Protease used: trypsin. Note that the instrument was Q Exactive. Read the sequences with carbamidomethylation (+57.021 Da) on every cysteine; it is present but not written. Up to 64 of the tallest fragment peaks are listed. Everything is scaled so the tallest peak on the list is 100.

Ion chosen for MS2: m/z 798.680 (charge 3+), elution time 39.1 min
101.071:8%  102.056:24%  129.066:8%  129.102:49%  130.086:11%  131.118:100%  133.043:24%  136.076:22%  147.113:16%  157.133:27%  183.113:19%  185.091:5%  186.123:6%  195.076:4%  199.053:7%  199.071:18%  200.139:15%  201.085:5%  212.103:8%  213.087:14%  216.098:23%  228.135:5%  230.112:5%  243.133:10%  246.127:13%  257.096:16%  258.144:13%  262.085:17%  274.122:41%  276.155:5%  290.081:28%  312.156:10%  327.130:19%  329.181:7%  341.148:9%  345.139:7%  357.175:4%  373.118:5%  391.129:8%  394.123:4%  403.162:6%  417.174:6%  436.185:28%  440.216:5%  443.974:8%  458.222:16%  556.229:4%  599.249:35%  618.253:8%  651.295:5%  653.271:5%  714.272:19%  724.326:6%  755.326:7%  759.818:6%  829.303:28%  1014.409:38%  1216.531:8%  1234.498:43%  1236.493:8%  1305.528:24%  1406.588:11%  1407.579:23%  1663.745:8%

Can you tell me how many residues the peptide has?
It contains 20 residues.

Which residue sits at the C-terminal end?
K, lysine.

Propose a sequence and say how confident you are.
{"LCETNLEQTAGYGKDDYCEK": "99%"}

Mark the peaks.
- y1+, 147.113
- y2+, 276.155
- y3+, 436.185
- y4+, 599.249
- y5+, 714.272
- y6+, 829.303
- y8+, 1014.409
- y10+, 1234.498
- y11+, 1305.528
- y11++, 653.271
- y12+, 1406.588
- b2+, 274.122
- b3+, 403.162
- b5+, 618.253
- y1-H2O+, 129.102
- y1-NH3+, 130.086
- y2-H2O+, 258.144
- b15-NH3+, 1663.745
- a2+, 246.127
- internal TAG-H2O, 212.103
- internal TAG, 230.112
- internal ETN-H2O, 327.130
- internal TNL, 329.181
- internal ETN, 345.139
- internal NLE, 357.175
- internal CET-H2O, 373.118
- internal CET, 391.129
- internal DDY, 394.123
- internal ETNL, 458.222
- Imm-Q, 101.071
- Imm-E, 102.056
- Imm-C(cam), 133.043
- Imm-Y, 136.076

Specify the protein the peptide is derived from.
Aminotransferase class V-fold PLP-dependent enzyme (FUT82_07715, A0A0B7GV82, Treponema phagedenis), residues 20 to 39.